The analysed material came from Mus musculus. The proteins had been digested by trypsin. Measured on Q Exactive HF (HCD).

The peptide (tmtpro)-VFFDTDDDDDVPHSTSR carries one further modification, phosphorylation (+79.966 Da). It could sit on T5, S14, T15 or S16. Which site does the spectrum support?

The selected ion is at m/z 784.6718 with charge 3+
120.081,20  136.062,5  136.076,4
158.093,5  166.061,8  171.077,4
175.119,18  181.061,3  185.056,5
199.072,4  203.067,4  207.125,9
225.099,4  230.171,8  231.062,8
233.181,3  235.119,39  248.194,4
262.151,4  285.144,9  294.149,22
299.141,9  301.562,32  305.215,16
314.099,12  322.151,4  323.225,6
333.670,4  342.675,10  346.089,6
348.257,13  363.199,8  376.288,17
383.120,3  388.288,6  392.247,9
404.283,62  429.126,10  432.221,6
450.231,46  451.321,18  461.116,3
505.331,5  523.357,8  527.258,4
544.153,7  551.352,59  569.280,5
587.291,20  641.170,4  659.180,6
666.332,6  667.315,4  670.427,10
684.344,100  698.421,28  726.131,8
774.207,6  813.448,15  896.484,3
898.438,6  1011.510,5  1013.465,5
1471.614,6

The modified residue is T5: (tmtpro)-VFFDT(ph)DDDDDVPHSTSR. The evidence from y5++ at 294.149, y4 at 450.231 and y6 at 684.344 fits T5 and not S14. y5++ at 294.149, y4 at 450.231 and y6 at 684.344 can be matched with the modification on T5, but not with it on T15. The fragment evidence, y5++ at 294.149, y4 at 450.231 and y6 at 684.344, agrees with T5 but not with S16.

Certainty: 99%
Peak labels:
- 684.344: y6
- 404.283: b1
- 551.352: b2
- 450.231: y4
- 235.119: int(PH)
- 698.421: b3
- 294.149: y5++
- 120.081: Imm-F
- 587.291: y5
- 175.119: y1
- 376.288: a1
- 305.215: intact tag
- 813.448: b4
- 670.427: a3
- 342.675: y6++
- 207.125: int(PH-CO)
- 285.144: y5-H2O++
- 231.062: int(DD)
- 523.357: a2
- 363.199: y3
- 666.332: y6-H2O
- 1471.614: b10-H3PO4
- 898.438: y8
- 346.089: int(DDD)
- 432.221: y4-H2O
- 158.093: y1-NH3
- 569.280: y5-H2O
- 1013.465: y9
- 1011.510: b6-H3PO4
- 322.151: int(PHS)
- 203.067: int(DD-CO)
- 225.099: int(HS)
- 667.315: y6-NH3
- 333.670: y6-H2O++
- 262.151: y2
- 461.116: int(DDDD)
- 896.484: b5-H3PO4